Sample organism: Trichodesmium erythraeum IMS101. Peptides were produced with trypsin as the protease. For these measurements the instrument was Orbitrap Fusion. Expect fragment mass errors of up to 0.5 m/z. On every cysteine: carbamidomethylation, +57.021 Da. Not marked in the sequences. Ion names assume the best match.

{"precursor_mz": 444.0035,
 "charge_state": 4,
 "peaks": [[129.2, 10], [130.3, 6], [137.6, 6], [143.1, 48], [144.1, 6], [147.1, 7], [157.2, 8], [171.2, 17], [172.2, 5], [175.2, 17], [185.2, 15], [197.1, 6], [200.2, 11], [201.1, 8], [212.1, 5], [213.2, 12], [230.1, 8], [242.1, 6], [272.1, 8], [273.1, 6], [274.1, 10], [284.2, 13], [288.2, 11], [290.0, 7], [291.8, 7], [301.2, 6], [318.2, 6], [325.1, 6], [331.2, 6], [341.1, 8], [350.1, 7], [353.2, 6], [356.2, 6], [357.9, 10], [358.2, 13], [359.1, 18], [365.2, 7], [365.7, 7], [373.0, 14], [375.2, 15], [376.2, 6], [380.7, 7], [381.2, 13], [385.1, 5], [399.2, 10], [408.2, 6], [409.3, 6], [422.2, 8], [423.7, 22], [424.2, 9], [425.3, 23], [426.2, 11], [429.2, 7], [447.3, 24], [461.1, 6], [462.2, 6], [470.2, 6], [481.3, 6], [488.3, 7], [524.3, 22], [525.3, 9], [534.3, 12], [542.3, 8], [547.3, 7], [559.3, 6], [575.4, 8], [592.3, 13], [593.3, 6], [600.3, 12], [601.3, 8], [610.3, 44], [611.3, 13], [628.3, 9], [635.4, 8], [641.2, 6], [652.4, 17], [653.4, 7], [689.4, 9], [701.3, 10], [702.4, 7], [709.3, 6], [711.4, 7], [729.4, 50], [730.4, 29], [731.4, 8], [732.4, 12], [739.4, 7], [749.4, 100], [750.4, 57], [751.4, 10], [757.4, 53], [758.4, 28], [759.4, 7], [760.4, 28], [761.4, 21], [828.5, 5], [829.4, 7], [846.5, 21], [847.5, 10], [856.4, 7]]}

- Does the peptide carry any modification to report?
  No, there is none to report.

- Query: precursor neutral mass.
  1771.985 Da [(m/z − 1.00728) × 4].

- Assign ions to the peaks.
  [(175.2, "y1 +R"), (288.2, "y2 +I"), (425.3, "y3 +H"), (213.2, "y3^2"), (524.3, "y4 +V"), (652.4, "y5 +Q"), (749.4, "y6 +P"), (375.2, "y6^2"), (846.5, "y7 +P"), (423.7, "y7^2"), (171.2, "b2 +AV"), (732.4, "y6-NH3"), (143.1, "a2"), (525.3, "y4+i"), (653.4, "y5+i"), (750.4, "y6+i"), (847.5, "y7+i")]

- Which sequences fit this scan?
  AVELRPNFPPQVHIR (99%)